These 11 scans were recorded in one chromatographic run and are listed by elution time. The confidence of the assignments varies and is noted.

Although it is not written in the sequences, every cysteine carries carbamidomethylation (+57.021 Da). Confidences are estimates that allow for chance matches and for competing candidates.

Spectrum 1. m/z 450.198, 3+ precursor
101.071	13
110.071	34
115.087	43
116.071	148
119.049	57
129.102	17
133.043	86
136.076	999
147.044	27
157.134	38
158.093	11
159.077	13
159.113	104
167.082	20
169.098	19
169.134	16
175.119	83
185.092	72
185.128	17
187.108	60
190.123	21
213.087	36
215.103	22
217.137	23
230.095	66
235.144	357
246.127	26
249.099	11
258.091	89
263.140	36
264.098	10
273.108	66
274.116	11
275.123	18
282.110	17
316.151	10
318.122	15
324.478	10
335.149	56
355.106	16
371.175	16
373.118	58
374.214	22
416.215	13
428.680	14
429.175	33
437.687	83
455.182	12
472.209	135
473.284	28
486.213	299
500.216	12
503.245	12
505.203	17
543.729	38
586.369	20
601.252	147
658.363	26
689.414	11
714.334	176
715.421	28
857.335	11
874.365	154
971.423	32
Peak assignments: 175.12 = y1 +R, 335.15 = y2 +C, 472.21 = y3 +H, 601.25 = y4 +E, 714.33 = y5 +L, 874.37 = y6 +C, 437.69 = y6(2+), 971.42 = y7 +P, 486.21 = y7(2+), 324.48 = y7(3+), 543.73 = y8(2+) +D, 263.14 = b2 +YV, 158.09 = y1-NH3, 318.12 = y2-NH3, 455.18 = y3-NH3, 857.34 = y6-NH3, 428.68 = y6-H2O(2+), 429.18 = y6-NH3(2+), 235.14 = a2, 185.09 = internal DP-CO, 187.11 = internal VD-CO, 213.09 = internal DP, 215.10 = internal VD, 230.10 = internal PC-CO, 258.09 = internal PC, 371.18 = internal PCL, 373.12 = internal DPC, 500.22 = internal PCLE, 110.07 = imm. H, 133.04 = imm. C(cam), 136.08 = imm. Y
Likeliest peptide: YVDPCLEHCR (99%)

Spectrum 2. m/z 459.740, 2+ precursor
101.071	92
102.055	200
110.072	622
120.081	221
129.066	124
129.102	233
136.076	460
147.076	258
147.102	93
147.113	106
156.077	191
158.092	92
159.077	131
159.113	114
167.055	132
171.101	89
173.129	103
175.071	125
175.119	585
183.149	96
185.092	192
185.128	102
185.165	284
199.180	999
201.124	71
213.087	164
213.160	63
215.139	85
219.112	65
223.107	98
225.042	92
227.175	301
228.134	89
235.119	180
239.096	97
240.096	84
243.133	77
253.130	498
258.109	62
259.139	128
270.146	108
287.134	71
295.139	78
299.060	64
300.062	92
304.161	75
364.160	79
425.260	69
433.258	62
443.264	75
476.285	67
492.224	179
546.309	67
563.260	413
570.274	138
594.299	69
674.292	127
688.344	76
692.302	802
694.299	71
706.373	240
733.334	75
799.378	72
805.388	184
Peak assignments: 175.12 = y1 +R, 304.16 = y2 +E, 492.22 = y4 +GM, 563.26 = y5 +A, 692.30 = y6 +E, 805.39 = y7 +L, 227.18 = b2 +LL, 158.09 = y1-NH3, 287.13 = y2-NH3, 674.29 = y6-H2O, 199.18 = a2, 240.10 = internal EAG-H2O, 258.11 = internal EAG, 102.06 = imm. E
Likeliest peptide: LLEAGMER (99%)

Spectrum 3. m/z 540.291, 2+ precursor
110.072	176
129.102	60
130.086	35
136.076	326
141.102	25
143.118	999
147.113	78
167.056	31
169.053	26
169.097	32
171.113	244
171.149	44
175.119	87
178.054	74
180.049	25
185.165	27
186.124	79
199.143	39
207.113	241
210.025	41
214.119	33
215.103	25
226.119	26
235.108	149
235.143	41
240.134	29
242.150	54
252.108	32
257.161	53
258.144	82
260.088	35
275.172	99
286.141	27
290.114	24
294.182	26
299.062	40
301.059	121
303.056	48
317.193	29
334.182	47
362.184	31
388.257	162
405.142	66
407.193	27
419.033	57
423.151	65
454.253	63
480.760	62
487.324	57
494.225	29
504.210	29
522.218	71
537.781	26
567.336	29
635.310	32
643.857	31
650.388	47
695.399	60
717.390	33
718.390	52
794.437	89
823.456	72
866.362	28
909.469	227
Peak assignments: 147.11 = y1 +K, 275.17 = y2 +Q, 388.26 = y3 +L, 487.32 = y4 +V, 650.39 = y5 +Y, 794.44 = y7 +GS, 909.47 = y8 +D, 171.11 = b2 +AV, 286.14 = b3 +D, 129.10 = y1-H2O, 130.09 = y1-NH3, 257.16 = y2-H2O, 143.12 = a2, 258.14 = a3, 215.10 = internal VD, 242.15 = internal LQ, 260.09 = internal DGS, 407.19 = internal GSYV, 423.15 = internal DGSY, 136.08 = imm. Y
Likeliest peptide: AVDGSYVLQK (99%)

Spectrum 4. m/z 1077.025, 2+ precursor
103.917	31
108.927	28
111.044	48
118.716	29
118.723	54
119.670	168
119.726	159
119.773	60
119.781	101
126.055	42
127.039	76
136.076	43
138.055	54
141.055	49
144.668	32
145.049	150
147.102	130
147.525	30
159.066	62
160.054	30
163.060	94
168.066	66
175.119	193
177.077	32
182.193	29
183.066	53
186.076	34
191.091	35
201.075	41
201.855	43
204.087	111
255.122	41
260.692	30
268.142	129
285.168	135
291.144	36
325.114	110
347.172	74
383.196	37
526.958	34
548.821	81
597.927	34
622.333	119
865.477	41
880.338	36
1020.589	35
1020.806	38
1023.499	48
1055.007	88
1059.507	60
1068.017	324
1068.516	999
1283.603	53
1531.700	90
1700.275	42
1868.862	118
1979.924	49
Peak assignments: 175.12 = y1 +R, 622.33 = y6, 1023.50 = y11, 1283.60 = y13 +PY, 1868.86 = y20, 285.17 = b2 +QR, 1531.70 = b16, 268.14 = b2-NH3, 1068.02 = precursor-H2O(2+), 1068.52 = precursor-NH3(2+), 136.08 = imm. Y
Likeliest peptide: QRPATAGTSPYGGSAEAYAAAR (60%)

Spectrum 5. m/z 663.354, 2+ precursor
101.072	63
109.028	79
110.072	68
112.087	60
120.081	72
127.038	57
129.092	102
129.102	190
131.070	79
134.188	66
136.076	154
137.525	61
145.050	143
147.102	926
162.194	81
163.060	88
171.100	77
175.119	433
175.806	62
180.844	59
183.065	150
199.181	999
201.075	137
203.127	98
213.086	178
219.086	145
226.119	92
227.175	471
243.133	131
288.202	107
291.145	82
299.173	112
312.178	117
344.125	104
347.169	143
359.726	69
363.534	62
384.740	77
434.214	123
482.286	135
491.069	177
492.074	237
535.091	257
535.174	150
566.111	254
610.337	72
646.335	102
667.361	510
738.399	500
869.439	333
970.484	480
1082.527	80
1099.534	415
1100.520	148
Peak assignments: 175.12 = y1 +R, 312.18 = y2 +H, 482.29 = y4 +GL, 610.34 = y5 +Q, 667.36 = y6 +G, 738.40 = y7 +A, 869.44 = y8 +M, 970.48 = y9 +T, 1099.53 = y10 +E, 227.18 = b2 +LL, 199.18 = a2, 243.13 = internal LE, 299.17 = internal QGL, 101.07 = imm. Q, 110.07 = imm. H, 112.09 = imm. R-NH3
Likeliest peptide: LLETMAGQGLHR (99%)

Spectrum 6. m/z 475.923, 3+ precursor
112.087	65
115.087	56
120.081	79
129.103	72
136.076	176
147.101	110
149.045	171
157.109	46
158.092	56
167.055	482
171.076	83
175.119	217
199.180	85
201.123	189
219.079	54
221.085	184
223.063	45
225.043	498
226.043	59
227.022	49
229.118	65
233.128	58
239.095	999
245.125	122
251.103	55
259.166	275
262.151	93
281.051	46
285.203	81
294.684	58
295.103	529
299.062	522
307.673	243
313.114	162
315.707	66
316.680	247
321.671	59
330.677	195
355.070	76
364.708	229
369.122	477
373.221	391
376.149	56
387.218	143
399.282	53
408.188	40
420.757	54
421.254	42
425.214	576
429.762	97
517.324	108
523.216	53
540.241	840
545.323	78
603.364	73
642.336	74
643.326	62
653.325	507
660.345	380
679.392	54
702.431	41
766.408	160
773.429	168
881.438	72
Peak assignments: 175.12 = y1 +R, 262.15 = y2 +S, 425.21 = y3 +Y, 540.24 = y4 +D, 653.33 = y5 +L, 766.41 = y6 +L, 881.44 = y7 +D, 285.20 = b2 +RK, 545.32 = b4 +PY, 660.35 = b5 +D, 330.68 = b5(2+), 773.43 = b6 +L, 387.22 = b6(2+), 157.11 = y1-H2O, 158.09 = y1-NH3, 245.13 = y2-NH3, 408.19 = y3-NH3, 523.22 = y4-NH3, 642.34 = b5-H2O, 321.67 = b5-H2O(2+), 517.32 = a4, 376.15 = internal PYD, 112.09 = imm. R-NH3, 136.08 = imm. Y
Likeliest peptide: RKPYDLLDYSR (99%)

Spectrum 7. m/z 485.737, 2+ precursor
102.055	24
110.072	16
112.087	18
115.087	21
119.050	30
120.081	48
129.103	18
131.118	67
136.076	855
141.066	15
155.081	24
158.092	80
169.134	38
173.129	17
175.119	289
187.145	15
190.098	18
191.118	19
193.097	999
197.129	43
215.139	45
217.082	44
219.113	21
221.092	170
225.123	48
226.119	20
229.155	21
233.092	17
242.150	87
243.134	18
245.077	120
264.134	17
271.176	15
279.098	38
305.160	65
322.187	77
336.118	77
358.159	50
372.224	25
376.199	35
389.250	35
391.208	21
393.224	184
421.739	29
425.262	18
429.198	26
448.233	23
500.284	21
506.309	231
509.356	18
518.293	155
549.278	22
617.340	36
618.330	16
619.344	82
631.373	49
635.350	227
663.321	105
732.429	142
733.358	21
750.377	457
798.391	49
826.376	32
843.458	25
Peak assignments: 175.12 = y1 +R, 322.19 = y2 +F, 393.22 = y3 +A, 506.31 = y4 +L, 635.35 = y5 +E, 750.38 = y6 +D, 221.09 = b2 +GY, 336.12 = b3 +D, 158.09 = y1-NH3, 305.16 = y2-NH3, 376.20 = y3-NH3, 617.34 = y5-H2O, 618.33 = y5-NH3, 733.36 = y6-NH3, 193.10 = a2, 191.12 = internal AF-CO, 215.14 = internal EL-CO, 217.08 = internal DE-CO, 219.11 = internal AF, 225.12 = internal EL-H2O, 243.13 = internal EL, 245.08 = internal DE, 279.10 = internal YD, 358.16 = internal DEL, 429.20 = internal DELA, 102.06 = imm. E, 112.09 = imm. R-NH3, 120.08 = imm. F, 136.08 = imm. Y
Likeliest peptide: GYDELAFR (99%)

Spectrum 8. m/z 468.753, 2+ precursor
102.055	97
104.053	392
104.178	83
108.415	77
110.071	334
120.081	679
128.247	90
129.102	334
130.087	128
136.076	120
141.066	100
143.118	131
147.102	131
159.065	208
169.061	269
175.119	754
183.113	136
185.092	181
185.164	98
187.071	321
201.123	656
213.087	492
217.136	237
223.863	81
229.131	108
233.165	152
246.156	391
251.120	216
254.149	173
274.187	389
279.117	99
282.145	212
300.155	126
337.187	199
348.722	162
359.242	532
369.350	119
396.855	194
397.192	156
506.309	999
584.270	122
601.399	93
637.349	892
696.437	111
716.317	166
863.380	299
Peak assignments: 175.12 = y1 +R, 246.16 = y2 +A, 359.24 = y3 +I, 506.31 = y4 +F, 637.35 = y5 +M, 187.07 = b2 +EG, 300.16 = b3 +I, 229.13 = y2-NH3, 169.06 = b2-H2O, 282.15 = b3-H2O, 102.06 = a1, 251.12 = internal MF-CO, 279.12 = internal MF, 104.05 = imm. M, 120.08 = imm. F
Likeliest peptide: EGIMFIAR (99%)

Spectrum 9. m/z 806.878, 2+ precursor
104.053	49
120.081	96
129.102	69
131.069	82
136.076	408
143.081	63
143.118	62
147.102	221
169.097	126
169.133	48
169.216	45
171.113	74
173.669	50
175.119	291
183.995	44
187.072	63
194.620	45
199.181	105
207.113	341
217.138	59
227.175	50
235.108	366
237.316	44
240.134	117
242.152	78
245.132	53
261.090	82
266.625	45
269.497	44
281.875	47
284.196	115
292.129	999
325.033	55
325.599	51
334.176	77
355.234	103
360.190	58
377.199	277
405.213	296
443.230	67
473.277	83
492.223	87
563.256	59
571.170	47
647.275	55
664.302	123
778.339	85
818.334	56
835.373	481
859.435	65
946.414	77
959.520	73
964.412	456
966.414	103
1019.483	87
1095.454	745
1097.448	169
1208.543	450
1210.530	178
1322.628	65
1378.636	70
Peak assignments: 175.12 = y1 +R, 377.20 = y3 +AM, 492.22 = y4 +D, 563.26 = y5 +A, 664.30 = y6 +T, 835.37 = y8 +GN, 964.41 = y9 +E, 1095.45 = y10 +M, 1208.54 = y11 +L, 1378.64 = y13 +GL, 235.11 = b2 +AY, 292.13 = b3 +G, 405.21 = b4 +L, 647.28 = y6-NH3, 207.11 = a2, 143.12 = internal GL-CO, 171.11 = internal GL, 187.07 = internal EG, 199.18 = internal LL-CO, 217.14 = internal LM-CO, 227.18 = internal LL, 245.13 = internal LM, 261.09 = internal ME, 284.20 = internal GLL, 334.18 = internal YGL, 104.05 = imm. M, 136.08 = imm. Y
Likeliest peptide: AYGLLMEGNTADAMR (99%)

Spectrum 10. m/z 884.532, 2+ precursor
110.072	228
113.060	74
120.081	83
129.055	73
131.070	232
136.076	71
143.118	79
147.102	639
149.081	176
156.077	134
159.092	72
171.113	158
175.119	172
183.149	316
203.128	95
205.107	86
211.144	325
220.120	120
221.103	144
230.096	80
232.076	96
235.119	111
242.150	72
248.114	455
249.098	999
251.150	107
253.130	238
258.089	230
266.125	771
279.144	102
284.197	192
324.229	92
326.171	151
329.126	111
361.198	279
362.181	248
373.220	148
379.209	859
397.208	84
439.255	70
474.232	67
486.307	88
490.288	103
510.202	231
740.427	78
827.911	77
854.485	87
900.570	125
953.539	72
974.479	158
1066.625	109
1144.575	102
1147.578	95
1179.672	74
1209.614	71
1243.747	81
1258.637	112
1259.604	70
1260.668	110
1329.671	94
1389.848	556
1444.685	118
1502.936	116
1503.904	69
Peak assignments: 490.29 = y4, 740.43 = y6 +HL, 953.54 = y8 +VN, 1066.63 = y9 +L, 1389.85 = y12 +PII, 1502.94 = y13 +L, 266.13 = b2 +QH, 379.21 = b3 +L, 248.11 = b2-H2O, 249.10 = b2-NH3, 361.20 = b3-H2O, 362.18 = b3-NH3, 251.15 = internal HL, 110.07 = imm. H
Likeliest peptide: QHLPIILVNHLTLEK (99%)
Probable co-eluting peptide: LPLDANGLTEEELPTR/2 at m/z 884.46, with 175.12 = y1, 211.14 = b2, 324.23 = b3, 373.22 = y3, 439.26 = b4, 486.31 = y4, 974.48 = y8, 1329.67 = y12, 1444.69 = y13

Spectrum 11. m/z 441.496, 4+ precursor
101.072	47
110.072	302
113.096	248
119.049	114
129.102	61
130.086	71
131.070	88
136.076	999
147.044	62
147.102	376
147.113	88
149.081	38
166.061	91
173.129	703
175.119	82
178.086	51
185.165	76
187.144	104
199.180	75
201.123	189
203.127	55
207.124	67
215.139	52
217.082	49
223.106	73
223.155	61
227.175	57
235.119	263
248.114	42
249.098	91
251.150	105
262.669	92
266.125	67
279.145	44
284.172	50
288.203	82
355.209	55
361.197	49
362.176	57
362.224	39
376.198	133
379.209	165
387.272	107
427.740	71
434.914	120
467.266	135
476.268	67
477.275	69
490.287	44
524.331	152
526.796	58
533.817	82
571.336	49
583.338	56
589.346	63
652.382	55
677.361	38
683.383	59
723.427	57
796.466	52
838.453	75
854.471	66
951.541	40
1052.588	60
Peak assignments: 175.12 = y1 +R, 288.20 = y2 +L, 387.27 = y3 +V, 524.33 = y4 +H, 262.67 = y4(2+), 723.43 = y6 +AQ, 838.45 = y7 +D, 951.54 = y8 +L, 476.27 = y8(2+), 1052.59 = y9 +T, 526.80 = y9(2+), 583.34 = y10(2+) +L, 434.91 = y11(3+) +H, 467.27 = y12(3+) +P, 223.11 = a2, 677.36 = internal PHLTLD, 101.07 = imm. Q, 110.07 = imm. H, 136.08 = imm. Y
Likeliest peptide: YSLPHLTLDAQHVLR (99%)

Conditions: The sample originates from Chlamydomonas reinhardtii. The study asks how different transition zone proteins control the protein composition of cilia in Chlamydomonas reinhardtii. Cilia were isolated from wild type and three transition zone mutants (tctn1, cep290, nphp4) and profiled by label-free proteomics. Recorded for this sample: strain: 21gr (CC-1690, mt+); genotype: wild type; material: cilia. The enzyme used for digestion was trypsin. Instrument: Q Exactive HF; fragmentation: HCD.